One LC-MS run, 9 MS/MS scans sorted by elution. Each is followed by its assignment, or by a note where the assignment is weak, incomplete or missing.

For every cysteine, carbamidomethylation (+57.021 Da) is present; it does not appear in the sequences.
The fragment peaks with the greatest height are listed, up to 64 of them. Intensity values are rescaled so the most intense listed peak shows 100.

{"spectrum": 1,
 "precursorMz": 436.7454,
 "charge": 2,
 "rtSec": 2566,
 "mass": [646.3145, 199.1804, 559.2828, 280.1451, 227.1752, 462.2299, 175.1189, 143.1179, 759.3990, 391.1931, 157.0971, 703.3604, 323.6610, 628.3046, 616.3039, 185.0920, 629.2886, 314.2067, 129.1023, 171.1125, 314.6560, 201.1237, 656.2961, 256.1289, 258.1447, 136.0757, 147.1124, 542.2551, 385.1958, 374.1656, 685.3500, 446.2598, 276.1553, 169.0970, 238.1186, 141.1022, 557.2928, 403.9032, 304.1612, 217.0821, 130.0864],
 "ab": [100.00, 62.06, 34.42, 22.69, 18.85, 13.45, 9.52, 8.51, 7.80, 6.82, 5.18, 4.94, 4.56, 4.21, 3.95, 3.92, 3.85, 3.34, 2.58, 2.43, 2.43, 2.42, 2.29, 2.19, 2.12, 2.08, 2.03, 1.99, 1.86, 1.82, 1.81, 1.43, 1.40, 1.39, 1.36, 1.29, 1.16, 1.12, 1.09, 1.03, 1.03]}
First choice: LISPASER - confident
Assigned peaks: 175.1189 = y1, 304.1612 = y2, 391.1931 = y3, 462.2299 = y4, 559.2828 = y5, 280.1451 = y5^2+, 646.3145 = y6, 323.6610 = y6^2+, 759.3990 = y7, 227.1752 = b2, 314.2067 = b3, 374.1656 = y3-NH3, 542.2551 = y5-NH3, 628.3046 = y6-H2O, 629.2886 = y6-NH3, 314.6560 = y6-H2O^2+, 199.1804 = a2, 141.1022 = internal PA-CO, 157.0971 = internal SP-CO, 169.0970 = internal PA, 185.0920 = internal SP, 201.1237 = internal IS, 217.0821 = internal SE, 238.1186 = internal SPA-H2O, 256.1289 = internal SPA

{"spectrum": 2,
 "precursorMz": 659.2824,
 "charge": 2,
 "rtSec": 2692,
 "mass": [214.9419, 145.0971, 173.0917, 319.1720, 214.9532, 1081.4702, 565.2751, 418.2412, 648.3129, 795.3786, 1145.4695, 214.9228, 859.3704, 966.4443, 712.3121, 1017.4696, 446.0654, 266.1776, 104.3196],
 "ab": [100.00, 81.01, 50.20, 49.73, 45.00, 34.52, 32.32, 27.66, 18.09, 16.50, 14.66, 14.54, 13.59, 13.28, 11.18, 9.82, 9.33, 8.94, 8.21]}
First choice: TADGNFM[Oxidation]M[Oxidation]VGSR - confident
Assigned peaks: 319.1720 = y3, 418.2412 = y4, 565.2751 = y5, 712.3121 = y6, 859.3704 = y7, 1145.4695 = y10, 173.0917 = b2, 648.3129 = y6-CH4SO, 795.3786 = y7-CH4SO, 966.4443 = y9-CH4SO, 1081.4702 = y10-CH4SO, 145.0971 = a2

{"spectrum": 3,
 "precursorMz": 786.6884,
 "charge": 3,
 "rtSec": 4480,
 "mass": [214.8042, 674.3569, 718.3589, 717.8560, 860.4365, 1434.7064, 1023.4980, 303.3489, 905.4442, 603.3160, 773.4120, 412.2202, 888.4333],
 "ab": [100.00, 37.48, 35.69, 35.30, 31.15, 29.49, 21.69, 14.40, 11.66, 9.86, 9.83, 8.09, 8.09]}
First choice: DTM[Oxidation]GEM[Oxidation]QVPADKYWAAQTQR - fairly confident
Assigned peaks: 603.3160 = y5, 674.3569 = y6, 860.4365 = y7, 1023.4980 = y8, 1434.7064 = y12, 717.8560 = y12^2+, 412.2202 = internal PADK, 718.3589 = y12^2+ iso1

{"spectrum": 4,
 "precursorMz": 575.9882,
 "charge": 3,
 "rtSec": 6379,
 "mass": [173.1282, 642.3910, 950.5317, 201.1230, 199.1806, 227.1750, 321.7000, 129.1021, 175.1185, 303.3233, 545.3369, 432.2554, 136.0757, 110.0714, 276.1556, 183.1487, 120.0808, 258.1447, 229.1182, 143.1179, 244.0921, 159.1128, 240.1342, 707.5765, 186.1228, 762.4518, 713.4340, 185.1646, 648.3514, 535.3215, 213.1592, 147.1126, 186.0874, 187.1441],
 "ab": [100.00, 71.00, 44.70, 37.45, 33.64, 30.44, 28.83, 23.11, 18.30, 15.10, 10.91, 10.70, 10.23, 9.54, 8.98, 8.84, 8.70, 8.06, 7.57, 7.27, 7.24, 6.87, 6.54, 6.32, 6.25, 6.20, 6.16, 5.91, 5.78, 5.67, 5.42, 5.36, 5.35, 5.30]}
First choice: IIISGADGGTGAAPIGSIR - fairly confident
Assigned peaks: 175.1185 = y1, 432.2554 = y4, 545.3369 = y5, 642.3910 = y6, 321.7000 = y6^2+, 713.4340 = y7, 227.1750 = b2, 199.1806 = a2, 240.1342 = internal AAP, 244.0921 = internal GAD, 258.1447 = internal ISG

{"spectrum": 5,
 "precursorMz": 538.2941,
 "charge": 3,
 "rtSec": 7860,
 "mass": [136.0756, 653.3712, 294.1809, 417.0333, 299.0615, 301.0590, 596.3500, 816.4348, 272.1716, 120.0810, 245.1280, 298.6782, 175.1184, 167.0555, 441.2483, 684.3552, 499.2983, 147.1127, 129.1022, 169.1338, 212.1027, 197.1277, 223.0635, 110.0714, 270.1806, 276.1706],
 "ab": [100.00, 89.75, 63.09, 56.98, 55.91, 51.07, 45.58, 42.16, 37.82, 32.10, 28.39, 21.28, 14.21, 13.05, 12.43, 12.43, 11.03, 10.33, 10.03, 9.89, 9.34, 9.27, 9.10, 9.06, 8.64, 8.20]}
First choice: VGILDADIYGPNIPR - tentative; or VGLLDADIYGPNIPR - tentative
The I/L forms fit the peaks equally well.
Assigned peaks (best match): 175.1184 = y1, 272.1716 = y2, 499.2983 = y4, 596.3500 = y5, 298.6782 = y5^2+, 653.3712 = y6, 816.4348 = y7, 270.1806 = b3, 684.3552 = b7, 129.1022 = a2, 212.1027 = internal PN, 136.0756 = imm Y

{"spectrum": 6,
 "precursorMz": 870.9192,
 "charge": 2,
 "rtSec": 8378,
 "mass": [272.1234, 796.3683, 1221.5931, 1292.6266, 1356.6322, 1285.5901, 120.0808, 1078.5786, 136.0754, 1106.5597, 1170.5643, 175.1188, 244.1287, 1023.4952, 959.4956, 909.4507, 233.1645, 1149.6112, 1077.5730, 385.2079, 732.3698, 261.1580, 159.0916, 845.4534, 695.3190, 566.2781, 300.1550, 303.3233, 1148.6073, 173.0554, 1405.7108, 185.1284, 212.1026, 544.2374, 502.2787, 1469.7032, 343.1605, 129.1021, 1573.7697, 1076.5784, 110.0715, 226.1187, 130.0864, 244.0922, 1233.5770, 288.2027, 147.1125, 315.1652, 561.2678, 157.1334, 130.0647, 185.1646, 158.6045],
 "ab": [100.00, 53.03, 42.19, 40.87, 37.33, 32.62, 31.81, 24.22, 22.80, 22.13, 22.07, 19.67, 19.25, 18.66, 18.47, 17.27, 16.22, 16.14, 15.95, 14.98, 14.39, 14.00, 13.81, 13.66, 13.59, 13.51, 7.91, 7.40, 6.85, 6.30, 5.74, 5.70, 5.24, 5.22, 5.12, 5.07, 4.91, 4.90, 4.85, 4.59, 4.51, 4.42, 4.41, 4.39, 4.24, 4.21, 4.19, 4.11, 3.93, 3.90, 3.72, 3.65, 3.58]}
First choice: DGVIADFNITEMM[Oxidation]IR - tentative; or DGVIADFNITEM[Oxidation]MIR - tentative
These differ only in where the modification sits.
Assigned peaks (best match): 175.1188 = y1, 288.2027 = y2, 566.2781 = y4, 695.3190 = y5, 796.3683 = y6, 909.4507 = y7, 1023.4952 = y8, 1170.5643 = y9, 1285.5901 = y10, 1356.6322 = y11, 1469.7032 = y12, 173.0554 = b2, 272.1234 = b3, 385.2079 = b4, 502.2787 = y4-CH4SO, 732.3698 = y6-CH4SO, 845.4534 = y7-CH4SO, 959.4956 = y8-CH4SO, 1106.5597 = y9-CH4SO, 1221.5931 = y10-CH4SO, 1292.6266 = y11-CH4SO, 1405.7108 = y12-CH4SO, 244.1287 = a3, 157.1334 = internal IA-CO, 185.1284 = internal IA, 300.1550 = internal IAD, 120.0808 = imm F

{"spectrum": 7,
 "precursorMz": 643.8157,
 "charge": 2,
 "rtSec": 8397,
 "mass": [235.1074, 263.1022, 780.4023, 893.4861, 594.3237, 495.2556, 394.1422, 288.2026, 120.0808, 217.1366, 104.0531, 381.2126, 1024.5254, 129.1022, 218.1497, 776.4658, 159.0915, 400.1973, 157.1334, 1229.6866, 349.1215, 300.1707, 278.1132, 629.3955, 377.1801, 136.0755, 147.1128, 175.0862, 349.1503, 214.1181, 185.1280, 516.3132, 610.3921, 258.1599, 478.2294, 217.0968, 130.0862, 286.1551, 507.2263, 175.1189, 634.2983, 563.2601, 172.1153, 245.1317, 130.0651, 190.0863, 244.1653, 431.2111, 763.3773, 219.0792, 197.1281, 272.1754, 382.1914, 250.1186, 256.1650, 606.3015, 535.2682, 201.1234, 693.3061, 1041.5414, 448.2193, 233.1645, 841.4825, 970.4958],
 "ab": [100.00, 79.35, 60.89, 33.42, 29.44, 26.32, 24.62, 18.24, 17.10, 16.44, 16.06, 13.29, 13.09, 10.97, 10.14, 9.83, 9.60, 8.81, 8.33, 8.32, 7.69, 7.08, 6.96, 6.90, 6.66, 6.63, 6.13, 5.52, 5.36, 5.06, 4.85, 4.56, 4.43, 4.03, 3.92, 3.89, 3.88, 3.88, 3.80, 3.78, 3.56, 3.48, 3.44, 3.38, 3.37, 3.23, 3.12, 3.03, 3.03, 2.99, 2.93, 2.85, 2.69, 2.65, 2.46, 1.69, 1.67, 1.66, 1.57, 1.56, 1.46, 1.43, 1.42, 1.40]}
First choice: DFMLWVNYAK - confident
Assigned peaks: 147.1128 = y1, 218.1497 = y2, 381.2126 = y3, 495.2556 = y4, 594.3237 = y5, 780.4023 = y6, 893.4861 = y7, 1024.5254 = y8, 263.1022 = b2, 394.1422 = b3, 507.2263 = b4, 693.3061 = b5, 129.1022 = y1-H2O, 130.0862 = y1-NH3, 201.1234 = y2-NH3, 478.2294 = y4-NH3, 763.3773 = y6-NH3, 382.1914 = y6-NH3^2+, 235.1074 = a2, 214.1181 = internal VN, 217.1366 = internal ML-CO, 245.1317 = internal ML, 250.1186 = internal NY-CO, 258.1599 = internal WV-CO, 272.1754 = internal LW-CO, 278.1132 = internal NY, 286.1551 = internal WV, 300.1707 = internal LW, 349.1503 = internal NYA, 377.1801 = internal VNY, 400.1973 = internal WVN, 431.2111 = internal MLW, 448.2193 = internal VNYA, 563.2601 = internal WVNY, 104.0531 = imm M, 120.0808 = imm F, 136.0755 = imm Y, 159.0915 = imm W

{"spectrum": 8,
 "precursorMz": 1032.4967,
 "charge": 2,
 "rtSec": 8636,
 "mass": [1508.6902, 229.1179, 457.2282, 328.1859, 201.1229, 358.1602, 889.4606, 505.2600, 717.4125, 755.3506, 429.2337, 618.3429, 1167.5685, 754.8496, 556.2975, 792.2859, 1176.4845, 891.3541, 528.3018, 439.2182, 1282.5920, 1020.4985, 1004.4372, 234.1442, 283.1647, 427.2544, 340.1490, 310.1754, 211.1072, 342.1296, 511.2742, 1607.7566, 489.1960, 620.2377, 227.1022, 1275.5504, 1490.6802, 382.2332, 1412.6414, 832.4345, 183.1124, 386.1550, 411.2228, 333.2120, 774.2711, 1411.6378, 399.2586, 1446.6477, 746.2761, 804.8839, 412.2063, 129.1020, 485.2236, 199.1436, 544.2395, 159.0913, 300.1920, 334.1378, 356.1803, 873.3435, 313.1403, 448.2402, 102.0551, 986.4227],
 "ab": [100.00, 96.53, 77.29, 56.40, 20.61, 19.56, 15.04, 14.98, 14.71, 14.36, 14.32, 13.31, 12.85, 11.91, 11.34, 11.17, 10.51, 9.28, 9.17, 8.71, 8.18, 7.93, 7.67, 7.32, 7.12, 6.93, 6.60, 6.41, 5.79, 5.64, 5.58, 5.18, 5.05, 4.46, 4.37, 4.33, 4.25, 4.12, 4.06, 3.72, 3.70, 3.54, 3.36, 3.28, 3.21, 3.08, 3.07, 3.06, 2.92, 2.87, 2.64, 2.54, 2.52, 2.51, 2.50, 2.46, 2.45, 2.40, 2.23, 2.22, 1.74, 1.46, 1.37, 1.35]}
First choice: VEVEVPEDYMGDVIGDVAK - fairly confident
Assigned peaks: 1167.5685 = y11, 1282.5920 = y12, 1411.6378 = y13, 1508.6902 = y14, 754.8496 = y14^2+, 1607.7566 = y15, 229.1179 = b2, 328.1859 = b3, 457.2282 = b4, 556.2975 = b5, 129.1020 = y1-H2O, 1490.6802 = y14-H2O, 211.1072 = b2-H2O, 310.1754 = b3-H2O, 439.2182 = b4-H2O, 201.1229 = a2, 300.1920 = a3, 429.2337 = a4, 528.3018 = a5, 227.1022 = internal PE, 340.1490 = internal EVE-H2O, 342.1296 = internal PED, 358.1602 = internal EVE, 102.0551 = imm E, 755.3506 = y14^2+ iso1, 1412.6414 = y13 iso1

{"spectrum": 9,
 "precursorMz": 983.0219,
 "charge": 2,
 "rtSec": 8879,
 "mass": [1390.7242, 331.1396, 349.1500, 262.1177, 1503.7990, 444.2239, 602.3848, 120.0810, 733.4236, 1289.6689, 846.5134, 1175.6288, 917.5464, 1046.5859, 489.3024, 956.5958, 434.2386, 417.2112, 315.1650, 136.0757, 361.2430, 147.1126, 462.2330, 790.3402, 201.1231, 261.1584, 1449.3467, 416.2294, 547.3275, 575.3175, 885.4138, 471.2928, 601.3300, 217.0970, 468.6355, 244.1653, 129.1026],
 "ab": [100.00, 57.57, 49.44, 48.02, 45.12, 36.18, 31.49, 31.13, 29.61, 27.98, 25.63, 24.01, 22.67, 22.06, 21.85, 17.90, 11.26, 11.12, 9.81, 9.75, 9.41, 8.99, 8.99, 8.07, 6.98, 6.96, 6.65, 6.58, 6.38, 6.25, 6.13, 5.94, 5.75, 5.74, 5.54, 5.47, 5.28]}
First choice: FNSLITNEEALMLQTLK - confident
Assigned peaks: 147.1126 = y1, 361.2430 = y3, 489.3024 = y4, 602.3848 = y5, 733.4236 = y6, 846.5134 = y7, 917.5464 = y8, 1046.5859 = y9, 1175.6288 = y10, 1289.6689 = y11, 1390.7242 = y12, 1503.7990 = y13, 262.1177 = b2, 349.1500 = b3, 462.2330 = b4, 575.3175 = b5, 129.1026 = y1-H2O, 471.2928 = y4-H2O, 331.1396 = b3-H2O, 444.2239 = b4-H2O, 434.2386 = a4, 201.1231 = internal SL, 315.1650 = internal NSL, 120.0810 = imm F

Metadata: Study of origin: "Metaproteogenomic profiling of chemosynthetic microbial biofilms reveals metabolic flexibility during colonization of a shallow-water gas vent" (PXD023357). Metaproteogenomic study of filamentous chemosynthetic microbial biofilms at a shallow-water CO2/H2S gas vent, comparing a young biofilm (grown 4 days on glass slides) with an established filament community on rocks. One sample of each stage was analysed by label-free metaproteomics, with metagenomes used for protein identification. Proteolytic enzyme: trypsin.